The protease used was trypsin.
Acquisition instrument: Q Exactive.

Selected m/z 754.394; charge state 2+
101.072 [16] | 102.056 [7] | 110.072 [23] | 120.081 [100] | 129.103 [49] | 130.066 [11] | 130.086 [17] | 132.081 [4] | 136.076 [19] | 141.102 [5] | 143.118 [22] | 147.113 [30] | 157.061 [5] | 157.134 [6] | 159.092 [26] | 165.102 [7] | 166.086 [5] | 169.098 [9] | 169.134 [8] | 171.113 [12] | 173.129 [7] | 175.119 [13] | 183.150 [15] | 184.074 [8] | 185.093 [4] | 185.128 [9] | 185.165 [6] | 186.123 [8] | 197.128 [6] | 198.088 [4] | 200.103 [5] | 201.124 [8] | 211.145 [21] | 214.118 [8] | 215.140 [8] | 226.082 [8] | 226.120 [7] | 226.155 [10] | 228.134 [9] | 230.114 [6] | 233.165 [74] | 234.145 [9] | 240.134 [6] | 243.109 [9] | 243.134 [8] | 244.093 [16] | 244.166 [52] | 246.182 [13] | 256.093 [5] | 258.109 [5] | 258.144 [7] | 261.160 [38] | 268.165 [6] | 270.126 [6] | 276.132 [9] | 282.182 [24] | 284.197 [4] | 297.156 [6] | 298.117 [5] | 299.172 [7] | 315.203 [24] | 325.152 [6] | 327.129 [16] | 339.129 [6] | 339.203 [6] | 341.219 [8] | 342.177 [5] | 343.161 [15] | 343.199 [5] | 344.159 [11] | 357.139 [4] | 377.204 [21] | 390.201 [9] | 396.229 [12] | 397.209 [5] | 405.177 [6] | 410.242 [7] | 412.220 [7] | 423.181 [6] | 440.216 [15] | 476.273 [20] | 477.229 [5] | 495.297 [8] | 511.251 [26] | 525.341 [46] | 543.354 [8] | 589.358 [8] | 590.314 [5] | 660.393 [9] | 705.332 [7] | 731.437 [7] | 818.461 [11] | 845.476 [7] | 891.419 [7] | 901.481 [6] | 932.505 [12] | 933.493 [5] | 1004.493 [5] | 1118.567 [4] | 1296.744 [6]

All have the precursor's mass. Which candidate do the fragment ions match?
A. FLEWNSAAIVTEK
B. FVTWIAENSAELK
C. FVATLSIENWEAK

Answer: A
Matched ions (b and y): 10 for A, 1 for B and 1 for C.

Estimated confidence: 99%
Identified fragments: y1 147.113, y3 377.204, y4 476.273, y5 589.358, y6 660.393, y7 731.437, y8 818.461, y9 932.505, b2 261.160, b3 390.201, y1-18 129.103, y1-17 130.086, y2-18 258.144, a2 233.165, int SAA 230.114, int AIV 284.197, int SAAI 343.199, int NSAA 344.159, E immonium 102.056, F immonium 120.081, W immonium 159.092